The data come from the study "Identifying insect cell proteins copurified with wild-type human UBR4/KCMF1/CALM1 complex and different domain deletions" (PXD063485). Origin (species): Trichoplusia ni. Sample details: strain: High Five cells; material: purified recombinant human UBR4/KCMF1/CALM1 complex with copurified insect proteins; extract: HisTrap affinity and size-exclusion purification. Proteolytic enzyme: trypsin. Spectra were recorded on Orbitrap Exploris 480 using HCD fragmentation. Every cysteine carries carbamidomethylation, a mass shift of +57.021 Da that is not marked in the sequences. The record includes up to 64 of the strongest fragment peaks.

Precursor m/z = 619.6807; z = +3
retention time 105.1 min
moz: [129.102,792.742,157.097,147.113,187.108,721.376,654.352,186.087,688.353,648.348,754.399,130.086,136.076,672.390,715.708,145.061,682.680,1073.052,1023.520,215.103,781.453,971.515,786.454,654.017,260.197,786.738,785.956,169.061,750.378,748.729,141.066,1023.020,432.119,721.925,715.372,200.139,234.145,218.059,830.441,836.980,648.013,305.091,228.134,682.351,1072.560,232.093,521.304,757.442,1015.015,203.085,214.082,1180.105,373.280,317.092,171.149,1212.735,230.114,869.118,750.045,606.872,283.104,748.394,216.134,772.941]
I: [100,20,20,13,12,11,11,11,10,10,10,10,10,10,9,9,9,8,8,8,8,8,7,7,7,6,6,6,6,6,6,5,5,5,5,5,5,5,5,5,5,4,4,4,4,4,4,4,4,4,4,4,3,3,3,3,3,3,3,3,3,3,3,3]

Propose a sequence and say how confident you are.
ANTGAVMDQLDRLVLLK (confidence 0.99)

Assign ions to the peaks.
y1-H2O (129.102) | y1-NH3 (130.086) | y1 (147.113) | b2-NH3 (169.061) | b2 (186.087) | y2 (260.197) | y3 (373.280) | y10++ (606.872) | y11++ (672.390) | y12++ (721.925) | y13++ (757.442) | y14++ (785.956) | y14++ isotope (786.454) | y10 (1212.735)

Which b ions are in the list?
b2.